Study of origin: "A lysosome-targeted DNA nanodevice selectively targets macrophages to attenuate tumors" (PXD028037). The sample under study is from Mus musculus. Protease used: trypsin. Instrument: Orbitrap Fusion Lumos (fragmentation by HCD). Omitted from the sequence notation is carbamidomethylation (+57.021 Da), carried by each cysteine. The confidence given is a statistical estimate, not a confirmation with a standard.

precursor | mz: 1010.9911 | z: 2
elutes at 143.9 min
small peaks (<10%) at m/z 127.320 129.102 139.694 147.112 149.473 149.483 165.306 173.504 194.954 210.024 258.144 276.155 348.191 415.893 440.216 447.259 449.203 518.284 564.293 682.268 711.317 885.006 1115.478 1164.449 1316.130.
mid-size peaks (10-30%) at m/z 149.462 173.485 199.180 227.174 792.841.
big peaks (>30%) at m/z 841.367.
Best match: LLIPPQEDDYGFDLEEK
Conf.: 90%
Mods: none | Monoisotopic mass: 2019.9677 Da | Precursor mass error: -0.0 ppm | Cleavages seen: 7 of 16 | Species: Mus musculus | Residues whose order the peaks leave open: P5-D8, D9-D13, L14-E15
Peak identities: 129.10: y1-H2O; 147.11: y1; 199.18: a2; 227.17: b2; 258.14: y2-H2O; 276.16: y2; 518.28: y4; 682.27: int PPQEDD; 792.84: y13 2+; 841.37: y14 2+; 1115.48: y9